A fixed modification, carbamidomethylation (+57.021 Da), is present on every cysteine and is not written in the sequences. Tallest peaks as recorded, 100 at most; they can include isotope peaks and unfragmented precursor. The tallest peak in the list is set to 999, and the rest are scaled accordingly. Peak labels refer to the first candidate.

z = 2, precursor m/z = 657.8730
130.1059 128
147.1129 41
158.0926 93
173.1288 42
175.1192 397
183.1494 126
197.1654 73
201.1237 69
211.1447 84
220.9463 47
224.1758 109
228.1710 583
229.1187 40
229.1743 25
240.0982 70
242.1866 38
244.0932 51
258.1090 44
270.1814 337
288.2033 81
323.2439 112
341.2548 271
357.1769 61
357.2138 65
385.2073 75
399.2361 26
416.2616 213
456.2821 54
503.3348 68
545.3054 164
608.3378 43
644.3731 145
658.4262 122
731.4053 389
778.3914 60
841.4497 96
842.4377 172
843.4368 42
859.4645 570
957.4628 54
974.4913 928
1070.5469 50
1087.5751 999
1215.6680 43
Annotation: 1087.5751 (y9), 974.4913 (y8), 228.1710 (b2), 859.4645 (y7), 175.1192 (y1), 731.4053 (y6), 341.2548 (b3), 416.2616 (y3), 842.4377 (y7-NH3), 545.3054 (y4), 644.3731 (y5), 323.2439 (b3-H2O), 841.4497 (y7-H2O), 158.0926 (y1-NH3), 211.1447 (b2-NH3), 288.2033 (y2), 240.0982 (internal-EQ-H2O), 201.1237 (internal-ID-CO), 357.2138 (internal-KID), 357.1769 (internal-IDQ), 456.2821 (b4), 957.4628 (y8-NH3), 244.0932 (internal-DQ), 1070.5469 (y9-NH3), 258.1090 (internal-EQ), 1215.6680 (y10), 608.3378 (y10^2+), 843.4368 (y7-NH3 M+1), 229.1187 (internal-ID), 242.1866 (internal-KI), 399.2361 (y3-NH3), 229.1743 (b2 M+1)
Candidates, best first:
- VKIDQSVEQLR (prob. 99%)
Elemental formula: C56H99N17O19 | Precursor mass error: +0.9 ppm | Share of listed intensity explained: 83% | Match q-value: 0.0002 | Protein: Apolipoprotein A-IV (APOA4, F6RZ27) | Residues: 213-223 | Order not fixed by the main ion series: none

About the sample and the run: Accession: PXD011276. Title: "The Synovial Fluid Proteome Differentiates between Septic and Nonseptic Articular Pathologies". Biological source: Equus caballus. Conditions of this sample: material: synovial fluid; health: healthy; collection: post mortem, abattoir; extract: ProteoMiner low-abundance protein enrichment, on-bead tryptic digest. Enzymatic digestion was performed using trypsin. The peptides were measured on Q Exactive.